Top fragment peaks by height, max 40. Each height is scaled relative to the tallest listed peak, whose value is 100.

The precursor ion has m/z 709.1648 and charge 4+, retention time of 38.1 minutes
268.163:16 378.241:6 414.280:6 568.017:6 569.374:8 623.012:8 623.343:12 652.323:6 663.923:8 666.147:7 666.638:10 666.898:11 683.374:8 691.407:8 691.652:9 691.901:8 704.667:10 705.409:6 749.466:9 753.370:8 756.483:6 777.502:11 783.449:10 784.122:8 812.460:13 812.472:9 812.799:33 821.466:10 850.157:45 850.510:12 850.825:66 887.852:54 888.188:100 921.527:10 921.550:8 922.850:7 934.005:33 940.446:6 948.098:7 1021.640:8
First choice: ATLLSLRVLPEFKKKAVWTRAYGW, 0.90
Monoisotopic mass: 2832.6167 Da | Mass error: +4.7 ppm | Intensity explained: 64% | From protein: Focadhesin (Focad, A2AKG8) | Residues: 1775-1798 | Protein's organism: Mus musculus | Observed mass: 2832.630 Da
What each peak is: 652.32 y5; 753.37 y6; 683.37 y11^2+; 934.01 y15^2+; 623.01 y15^3+; 783.45 y19^3+; 812.46 y20^3+; 850.16 y21^3+; 887.85 y22^3+; 921.53 y23^3+; 691.41 y23^4+; 378.24 b7^2+; 948.10 b17^2+; 268.16 b3-H2O; 704.67 precursor-H2O^4+; 623.34 y15^3+ M+1; 691.65 y23^4+ M+1; 691.90 y23^4+ M+2; 812.80 y20^3+ M+1; 888.19 y22^3+ M+1

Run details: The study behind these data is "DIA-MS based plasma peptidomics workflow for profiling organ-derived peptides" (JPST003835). Species of origin: Mus musculus. Sample conditions: material: pancreas; extract: endogenous peptide extract. The spectra come from peptides that were not subjected to protease digestion. Spectrometer: timsTOF HT.